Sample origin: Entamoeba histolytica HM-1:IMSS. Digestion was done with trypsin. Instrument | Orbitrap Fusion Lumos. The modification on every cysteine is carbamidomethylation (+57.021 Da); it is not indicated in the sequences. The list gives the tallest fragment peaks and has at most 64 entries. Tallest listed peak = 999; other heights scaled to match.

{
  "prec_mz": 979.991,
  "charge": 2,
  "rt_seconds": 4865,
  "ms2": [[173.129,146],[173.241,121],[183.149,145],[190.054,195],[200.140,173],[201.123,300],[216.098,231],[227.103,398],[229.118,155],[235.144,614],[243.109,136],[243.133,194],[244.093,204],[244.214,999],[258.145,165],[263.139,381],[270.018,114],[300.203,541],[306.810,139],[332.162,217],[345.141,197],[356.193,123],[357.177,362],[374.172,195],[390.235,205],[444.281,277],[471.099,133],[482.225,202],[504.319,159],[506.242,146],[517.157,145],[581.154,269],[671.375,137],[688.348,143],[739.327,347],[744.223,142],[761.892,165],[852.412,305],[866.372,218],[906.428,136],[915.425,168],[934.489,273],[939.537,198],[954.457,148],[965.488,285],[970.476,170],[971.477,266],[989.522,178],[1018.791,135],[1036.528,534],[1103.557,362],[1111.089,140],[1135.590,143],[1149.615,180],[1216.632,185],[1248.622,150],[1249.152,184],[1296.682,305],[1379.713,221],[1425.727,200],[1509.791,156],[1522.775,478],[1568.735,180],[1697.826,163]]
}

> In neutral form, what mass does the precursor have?
Evaluating 2 × (m/z − 1.00728) gives 1957.967 Da.

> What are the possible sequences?
VYSSPEFLALIQEDGYK
ID confidence: 0.99

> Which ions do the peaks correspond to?
| m/z | ion |
|---|---|
| 235.144 | a2 |
| 263.139 | b2 |
| 332.162 | b3-H2O |
| 374.172 | internal PEF |
| 482.225 | y4 |
| 671.375 | internal PEFLAL |
| 739.327 | y6 |
| 761.892 | y13(2+) |
| 852.412 | y7 |
| 965.488 | y8 |
| 971.477 | parent-NH3(2+) |
| 1036.528 | y9 |
| 1149.615 | y10 |
| 1296.682 | y11 |
| 1425.727 | y12 |
| 1522.775 | y13 |

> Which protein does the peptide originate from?
HEAT repeat domain containing protein (EHI_078260, C4M541), residues 222 to 238.

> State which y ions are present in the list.
y4, y6, y7, y8, y9, y10, y11, y12 and y13.

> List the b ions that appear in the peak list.
b2.